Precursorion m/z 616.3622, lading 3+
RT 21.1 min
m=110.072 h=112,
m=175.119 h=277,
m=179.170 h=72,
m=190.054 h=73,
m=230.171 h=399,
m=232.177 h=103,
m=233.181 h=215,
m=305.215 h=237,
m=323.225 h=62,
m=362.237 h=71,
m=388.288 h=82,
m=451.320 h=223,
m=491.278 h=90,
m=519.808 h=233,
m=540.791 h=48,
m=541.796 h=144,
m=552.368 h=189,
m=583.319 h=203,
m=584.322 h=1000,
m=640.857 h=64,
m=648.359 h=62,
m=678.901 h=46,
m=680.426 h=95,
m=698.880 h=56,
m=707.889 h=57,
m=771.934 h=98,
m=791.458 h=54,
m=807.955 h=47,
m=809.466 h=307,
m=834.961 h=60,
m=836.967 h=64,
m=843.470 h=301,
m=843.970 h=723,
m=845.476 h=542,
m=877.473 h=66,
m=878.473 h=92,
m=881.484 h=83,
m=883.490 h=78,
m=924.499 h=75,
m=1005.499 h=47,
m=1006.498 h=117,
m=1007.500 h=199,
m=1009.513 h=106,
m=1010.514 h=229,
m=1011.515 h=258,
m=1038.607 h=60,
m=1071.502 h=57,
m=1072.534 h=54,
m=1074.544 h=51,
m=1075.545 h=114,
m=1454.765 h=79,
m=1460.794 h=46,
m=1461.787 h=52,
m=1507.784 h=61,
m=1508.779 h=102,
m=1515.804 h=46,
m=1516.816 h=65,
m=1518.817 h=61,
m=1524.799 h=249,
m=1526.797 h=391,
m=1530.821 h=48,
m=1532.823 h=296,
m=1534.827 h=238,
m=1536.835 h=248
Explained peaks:
mz,ion
451.320,y(1)
552.368,y(2)
680.426,y(3)
809.466,y(4)
924.499,y(5)
678.901,y(6)²⁺
362.237,b(1)
491.278,b(2)
1038.607,b(4)
519.808,b(4)²⁺
584.322,b(5)²⁺
648.359,b(6)²⁺
698.880,b(7)²⁺
791.458,y(4)-H2O
305.215,cleaved tag
Suggested sequence: [TMTpro]-GEK[TMTpro]DEQTK[TMTpro] - firm, 99%
Elemental formula: C61[13C]21H138N14[15N]6O26
Precursor mass error: +1.6 ppm
Cleavages seen: 7 of 7
Organism: Homo sapiens
Stretches of unproven order: none

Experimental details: The protein sample was treated with trypsin for digestion. Precursor fragmentation: HCD.